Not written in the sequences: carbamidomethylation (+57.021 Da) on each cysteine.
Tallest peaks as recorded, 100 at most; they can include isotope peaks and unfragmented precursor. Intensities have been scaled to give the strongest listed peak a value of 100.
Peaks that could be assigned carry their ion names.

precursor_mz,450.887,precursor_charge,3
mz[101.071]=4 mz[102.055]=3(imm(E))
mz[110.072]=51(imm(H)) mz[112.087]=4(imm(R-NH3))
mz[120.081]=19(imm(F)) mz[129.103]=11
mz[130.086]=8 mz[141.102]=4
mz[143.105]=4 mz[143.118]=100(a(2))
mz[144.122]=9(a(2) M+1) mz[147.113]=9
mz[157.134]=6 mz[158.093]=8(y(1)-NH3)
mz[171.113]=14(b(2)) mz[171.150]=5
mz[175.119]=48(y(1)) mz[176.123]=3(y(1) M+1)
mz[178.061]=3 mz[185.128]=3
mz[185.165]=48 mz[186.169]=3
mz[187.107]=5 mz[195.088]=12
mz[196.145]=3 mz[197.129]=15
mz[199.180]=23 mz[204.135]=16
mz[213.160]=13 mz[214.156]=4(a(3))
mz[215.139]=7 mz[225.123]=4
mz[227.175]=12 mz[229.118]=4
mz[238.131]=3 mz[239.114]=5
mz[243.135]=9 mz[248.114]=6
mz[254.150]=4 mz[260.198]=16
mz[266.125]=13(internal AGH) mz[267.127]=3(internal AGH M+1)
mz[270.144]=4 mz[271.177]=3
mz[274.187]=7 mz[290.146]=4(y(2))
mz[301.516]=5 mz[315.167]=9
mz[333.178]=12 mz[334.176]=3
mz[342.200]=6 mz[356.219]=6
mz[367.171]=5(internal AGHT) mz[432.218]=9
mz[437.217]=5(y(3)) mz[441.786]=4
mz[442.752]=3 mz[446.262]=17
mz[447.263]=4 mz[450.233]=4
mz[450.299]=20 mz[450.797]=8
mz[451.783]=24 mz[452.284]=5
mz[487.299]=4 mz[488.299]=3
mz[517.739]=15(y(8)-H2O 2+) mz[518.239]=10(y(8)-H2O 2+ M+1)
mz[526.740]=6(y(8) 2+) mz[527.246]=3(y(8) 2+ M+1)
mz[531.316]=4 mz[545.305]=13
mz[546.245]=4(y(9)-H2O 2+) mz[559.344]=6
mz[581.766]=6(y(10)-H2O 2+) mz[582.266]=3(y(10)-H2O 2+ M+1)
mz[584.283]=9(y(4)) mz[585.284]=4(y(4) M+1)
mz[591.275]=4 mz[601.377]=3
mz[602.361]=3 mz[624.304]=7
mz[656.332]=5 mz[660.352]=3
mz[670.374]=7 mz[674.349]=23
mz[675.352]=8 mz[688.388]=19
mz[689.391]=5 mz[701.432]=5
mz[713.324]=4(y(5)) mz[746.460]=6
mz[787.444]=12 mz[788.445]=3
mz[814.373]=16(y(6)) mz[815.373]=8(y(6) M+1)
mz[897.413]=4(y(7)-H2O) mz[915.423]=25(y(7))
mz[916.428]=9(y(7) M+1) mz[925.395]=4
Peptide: GIAGHTTEFFDR
How sure: firm
PTMs: none; Formula: C60H87N17O19; Monoisotopic mass: 1349.6364 Da; Intensity explained: 43%; Cleavages seen: 9 of 11; Source protein: ABC transporter substrate-binding protein (OGH68_05380, A0ABY6I5C6); Position in protein: 328-339; Taxon: Streptomyces peucetius

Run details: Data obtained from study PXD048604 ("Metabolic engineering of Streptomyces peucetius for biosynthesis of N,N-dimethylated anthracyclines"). Derived from Streptomyces peucetius subsp. caesius. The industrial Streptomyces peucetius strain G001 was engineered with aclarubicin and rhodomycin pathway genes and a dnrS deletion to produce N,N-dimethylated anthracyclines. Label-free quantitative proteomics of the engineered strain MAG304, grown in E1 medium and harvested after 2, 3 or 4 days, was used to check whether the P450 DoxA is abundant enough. The peptides result from digestion with trypsin. Which instrument and fragmentation? Q Exactive HF and HCD.